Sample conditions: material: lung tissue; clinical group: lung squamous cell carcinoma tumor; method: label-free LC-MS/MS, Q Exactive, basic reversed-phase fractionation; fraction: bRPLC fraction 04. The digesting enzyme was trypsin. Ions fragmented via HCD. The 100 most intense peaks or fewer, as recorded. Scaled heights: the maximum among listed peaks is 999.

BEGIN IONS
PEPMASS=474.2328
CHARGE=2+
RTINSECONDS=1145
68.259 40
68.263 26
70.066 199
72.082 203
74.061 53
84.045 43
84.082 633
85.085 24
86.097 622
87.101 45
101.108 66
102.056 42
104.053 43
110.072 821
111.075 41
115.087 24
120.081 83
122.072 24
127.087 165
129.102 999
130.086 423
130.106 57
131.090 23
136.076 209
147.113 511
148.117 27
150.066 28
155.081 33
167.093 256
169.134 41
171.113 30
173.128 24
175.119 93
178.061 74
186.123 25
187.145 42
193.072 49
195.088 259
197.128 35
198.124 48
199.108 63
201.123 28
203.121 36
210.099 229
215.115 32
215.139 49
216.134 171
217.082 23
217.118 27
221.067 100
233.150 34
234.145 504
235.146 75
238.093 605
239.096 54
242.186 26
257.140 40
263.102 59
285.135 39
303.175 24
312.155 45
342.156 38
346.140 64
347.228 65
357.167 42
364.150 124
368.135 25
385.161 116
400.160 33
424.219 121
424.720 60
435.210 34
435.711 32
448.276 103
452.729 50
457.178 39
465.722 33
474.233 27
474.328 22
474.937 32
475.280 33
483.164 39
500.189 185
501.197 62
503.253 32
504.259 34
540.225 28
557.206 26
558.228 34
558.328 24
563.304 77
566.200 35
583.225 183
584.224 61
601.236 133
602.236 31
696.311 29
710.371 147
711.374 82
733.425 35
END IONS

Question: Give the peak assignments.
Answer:
| m/z | ion |
|---|---|
| 74.06 | immonium T |
| 84.08 | immonium K-17 |
| 85.09 | immonium K-17+i |
| 86.10 | immonium L/I |
| 87.10 | immonium L/I+i |
| 101.11 | immonium K |
| 110.07 | immonium H |
| 111.08 | immonium H+i |
| 120.08 | immonium F |
| 129.10 | y1-18 |
| 130.09 | y1-17 |
| 130.11 | y1-18+i |
| 131.09 | y1-17+i |
| 147.11 | y1 |
| 148.12 | y1+i |
| 173.13 | internal LS-28 |
| 187.15 | internal TL-28 |
| 197.13 | internal TL-18 |
| 201.12 | internal LS |
| 210.10 | a2 |
| 215.14 | internal TL |
| 216.13 | y2-18 |
| 217.08 | internal DT |
| 217.12 | y2-17 |
| 234.15 | y2 |
| 235.15 | y2+i |
| 238.09 | b2 |
| 239.10 | b2+i |
| 257.14 | internal HF-28 |
| 263.10 | internal FD |
| 285.14 | internal HF |
| 346.14 | internal FDT-18 |
| 347.23 | y3 |
| 357.17 | a3 |
| 364.15 | internal FDT |
| 385.16 | b3 |
| 400.16 | internal HFD |
| 424.22 | y7^2 |
| 424.72 | y7^2+i |
| 448.28 | y4 |
| 465.72 | precursor-17^2 |
| 474.23 | precursor^2 |
| 500.19 | b4 |
| 501.20 | b4+i |
| 563.30 | y5 |
| 583.23 | b5-18 |
| 584.22 | b5-18+i |
| 601.24 | b5 |
| 602.24 | b5+i |
| 696.31 | b6-18 |
| 710.37 | y6 |
| 711.37 | y6+i |

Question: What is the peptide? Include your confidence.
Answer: [Carbamyl]-GHFDTLSK
Confidence in the match: 99%

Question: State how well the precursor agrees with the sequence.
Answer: The m/z should be 474.2327 in theory, so the error is +0.2 ppm.

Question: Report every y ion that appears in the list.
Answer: y1, y2, y3, y4, y5, y6 and y7.

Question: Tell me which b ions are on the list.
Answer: b2, b3, b4 and b5.